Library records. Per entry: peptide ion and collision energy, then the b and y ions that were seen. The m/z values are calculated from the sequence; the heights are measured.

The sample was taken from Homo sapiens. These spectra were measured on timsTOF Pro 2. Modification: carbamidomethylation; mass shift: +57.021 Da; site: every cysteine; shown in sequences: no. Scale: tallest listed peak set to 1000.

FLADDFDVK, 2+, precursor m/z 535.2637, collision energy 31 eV
• 447.224 | 288 = b4
• 623.304 | 310 = y5
• 738.330 | 585 = y6
• 809.368 | 1000 = y7
• 922.452 | 310 = y8

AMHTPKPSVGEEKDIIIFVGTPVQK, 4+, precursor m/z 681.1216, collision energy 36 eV
• 471.293 | 1000 = y4
• 629.362 | 445 = y6
• 728.430 | 655 = y7
• 729.440 | 542 = y13 2+
• 754.364 | 620 = b14 2+
• 858.483 | 751 = y15 2+
• 867.448 | 589 = b16 2+
• 875.499 | 555 = y8
• 936.527 | 358 = y17 2+
• 1006.514 | 428 = b10
• 1135.556 | 358 = b11

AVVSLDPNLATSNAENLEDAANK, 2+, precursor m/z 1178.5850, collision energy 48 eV
• 357.213 | 877 = b4
• 403.230 | 429 = y4
• 470.297 | 742 = b5
• 585.324 | 534 = b6
• 760.384 | 914 = y7
• 874.427 | 754 = y8
• 909.504 | 411 = b9
• 980.541 | 749 = b10
• 1003.469 | 442 = y9
• 1074.506 | 1000 = y10

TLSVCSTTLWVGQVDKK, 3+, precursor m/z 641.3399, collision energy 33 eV
• 302.171 | 676 = b3
• 480.269 | 502 = y8 2+
• 489.303 | 121 = y4
• 617.362 | 348 = y5
• 674.383 | 498 = y6
• 681.375 | 884 = y12 2+
• 749.350 | 382 = b7
• 761.390 | 643 = y13 2+
• 773.452 | 792 = y7
• 810.924 | 116 = y14 2+
• 850.398 | 628 = b8
• 854.440 | 1000 = y15 2+
• 959.531 | 488 = y8
• 1072.615 | 227 = y9
• 1173.663 | 667 = y10
• 1248.629 | 386 = b11

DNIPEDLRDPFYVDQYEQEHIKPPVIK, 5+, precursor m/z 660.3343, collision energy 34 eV
• 466.308 | 273 = y8 2+
• 553.371 | 718 = y5
• 659.380 | 564 = y11 2+
• 681.466 | 723 = y6
• 738.344 | 904 = b12 2+
• 740.912 | 1000 = y12 2+
• 794.550 | 211 = y7
• 953.469 | 455 = b8
• 1060.651 | 100 = y9
• 1068.496 | 455 = b9
• 1165.548 | 330 = b10
• 1312.617 | 53 = b11

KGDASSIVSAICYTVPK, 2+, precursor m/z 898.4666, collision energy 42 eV
• 244.166 | 1000 = y2
• 372.188 | 871 = b4
• 546.252 | 888 = b6
• 659.336 | 803 = b7
• 758.404 | 562 = b8
• 845.436 | 674 = b9
• 880.460 | 506 = y7
• 916.473 | 730 = b10
• 951.497 | 522 = y8
• 1029.557 | 663 = b11
• 1038.529 | 579 = y9
• 1137.597 | 528 = y10
• 1250.681 | 596 = y11
• 1352.651 | 590 = b13
• 1552.768 | 129 = b15

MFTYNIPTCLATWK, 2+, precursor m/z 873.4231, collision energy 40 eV
• 279.116 | 342 = b2
• 380.164 | 410 = b3
• 434.240 | 458 = y3
• 505.277 | 342 = y4
• 543.227 | 359 = b4
• 657.270 | 468 = b5
• 770.354 | 400 = b6
• 778.392 | 342 = y6
• 879.439 | 264 = y7
• 976.492 | 1000 = y8
• 1089.576 | 193 = y9
• 1203.619 | 258 = y10
• 1241.569 | 81 = b10
• 1366.682 | 424 = y11
• 1413.654 | 417 = b12